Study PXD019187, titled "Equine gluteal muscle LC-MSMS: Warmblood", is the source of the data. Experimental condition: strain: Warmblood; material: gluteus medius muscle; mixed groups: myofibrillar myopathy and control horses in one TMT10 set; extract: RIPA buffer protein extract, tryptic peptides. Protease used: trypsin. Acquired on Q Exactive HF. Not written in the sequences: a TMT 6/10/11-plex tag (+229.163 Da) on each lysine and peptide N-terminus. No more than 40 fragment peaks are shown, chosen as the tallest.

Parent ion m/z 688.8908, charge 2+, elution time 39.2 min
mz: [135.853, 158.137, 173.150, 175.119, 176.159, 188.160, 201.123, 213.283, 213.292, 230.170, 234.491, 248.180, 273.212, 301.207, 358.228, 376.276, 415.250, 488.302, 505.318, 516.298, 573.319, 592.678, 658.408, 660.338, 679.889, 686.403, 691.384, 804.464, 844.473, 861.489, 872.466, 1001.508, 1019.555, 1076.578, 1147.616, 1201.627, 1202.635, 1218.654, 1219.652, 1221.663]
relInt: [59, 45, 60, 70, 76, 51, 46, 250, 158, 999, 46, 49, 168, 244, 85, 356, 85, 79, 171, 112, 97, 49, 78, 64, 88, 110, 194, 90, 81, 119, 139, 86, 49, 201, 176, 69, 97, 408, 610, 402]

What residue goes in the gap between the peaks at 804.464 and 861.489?
The spacing comes out at 57.025. That corresponds to glycine (G), residue mass 57.021.

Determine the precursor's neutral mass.
1375.767 Da. Working: subtract the proton mass 1.00728 from the m/z, then multiply by 2.

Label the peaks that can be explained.
376.276 = y1; 505.318 = y2; 691.384 = y4; 804.464 = y5; 861.489 = y6; 1019.555 = y8; 1076.578 = y9; 301.207 = b1; 358.228 = b2; 415.250 = b3; 516.298 = b4; 573.319 = b5; 686.403 = b6; 872.466 = b8; 1001.508 = b9; 273.212 = a1; 488.302 = a4; 658.408 = a6; 844.473 = a8; 679.889 = prec-H2O^2; 230.170 = tag ion

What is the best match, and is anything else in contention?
{"AGGTGLGEEK": "99%"}